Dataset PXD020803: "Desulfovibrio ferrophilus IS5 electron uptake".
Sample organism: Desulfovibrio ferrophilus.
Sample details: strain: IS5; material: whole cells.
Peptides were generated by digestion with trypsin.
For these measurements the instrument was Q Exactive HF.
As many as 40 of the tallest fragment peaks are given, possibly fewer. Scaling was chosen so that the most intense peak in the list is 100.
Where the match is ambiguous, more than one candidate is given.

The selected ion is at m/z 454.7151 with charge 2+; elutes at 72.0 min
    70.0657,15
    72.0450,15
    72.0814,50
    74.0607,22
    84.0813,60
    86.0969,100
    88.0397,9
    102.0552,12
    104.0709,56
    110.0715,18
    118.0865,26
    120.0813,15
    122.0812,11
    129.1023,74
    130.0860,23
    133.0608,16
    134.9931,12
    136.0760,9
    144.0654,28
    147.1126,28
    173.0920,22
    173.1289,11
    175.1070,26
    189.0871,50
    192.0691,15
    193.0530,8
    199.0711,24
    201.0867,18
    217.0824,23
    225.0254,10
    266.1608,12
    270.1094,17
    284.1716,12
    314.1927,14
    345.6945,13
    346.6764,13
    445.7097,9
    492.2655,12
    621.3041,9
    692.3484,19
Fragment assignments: 74.0607 (imm T), 84.0813 (imm K-NH3), 88.0397 (a1), 102.0552 (imm E), 110.0715 (imm H), 129.1023 (y1-H2O), 130.0860 (y1-NH3), 147.1126 (y1), 189.0871 (a2), 199.0711 (b2-H2O), 217.0824 (b2), 266.1608 (y2-H2O), 270.1094 (b3-H2O), 284.1716 (y2), 346.6764 (y6^2), 445.7097 (precursor-H2O^2), 492.2655 (y4), 621.3041 (y5), 692.3484 (y6)
Possible peptides: {"DTAEHAHK": "99%"}
Modified residues: none
Molecular formula: C37H57N13O14
Share of listed intensity explained: 48%
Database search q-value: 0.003
Measured neutral mass: 907.416 Da
Stretches of unproven order: D1-T2, H5-A6